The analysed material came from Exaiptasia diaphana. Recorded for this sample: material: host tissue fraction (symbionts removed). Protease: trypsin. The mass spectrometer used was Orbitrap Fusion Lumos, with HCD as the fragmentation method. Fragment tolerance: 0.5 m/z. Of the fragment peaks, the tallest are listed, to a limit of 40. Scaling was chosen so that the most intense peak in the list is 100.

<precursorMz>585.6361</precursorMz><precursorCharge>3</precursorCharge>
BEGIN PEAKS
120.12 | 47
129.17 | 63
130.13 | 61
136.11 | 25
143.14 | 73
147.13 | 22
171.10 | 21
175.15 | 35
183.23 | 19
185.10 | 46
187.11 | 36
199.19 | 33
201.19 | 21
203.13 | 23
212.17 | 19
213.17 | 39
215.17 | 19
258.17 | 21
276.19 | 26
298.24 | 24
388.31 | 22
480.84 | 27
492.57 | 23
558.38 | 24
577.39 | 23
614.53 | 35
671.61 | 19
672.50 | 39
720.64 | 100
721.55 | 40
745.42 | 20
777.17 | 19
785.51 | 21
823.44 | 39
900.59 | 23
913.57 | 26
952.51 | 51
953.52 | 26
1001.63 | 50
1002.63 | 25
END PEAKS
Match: TTLPDFKESEFSVVR
Estimated confidence: 99%
Modifications: none; Molecular formula: C79H123N19O26; Calculated monoisotopic mass: 1753.8887 Da; Precursor mass error: -1.2 ppm; Backbone bonds with an ion: 7 of 14; Protein match: Sorting nexin (A0A913WNZ4); Residues: 51-65; Organism: Exaiptasia diaphana
Peak identities: 175.15 [y1]; 187.11 [y3^2+]; 823.44 [y7]; 952.51 [y8]; 614.53 [y10^2+]; 720.64 [y12^2+]; 480.84 [y12^3+]; 777.17 [y13^2+]; 203.13 [b2]; 185.10 [b2-H2O]; 298.24 [b3-H2O]; 785.51 [b7-H2O]; 120.12 [imm F]; 953.52 [y8 M+1]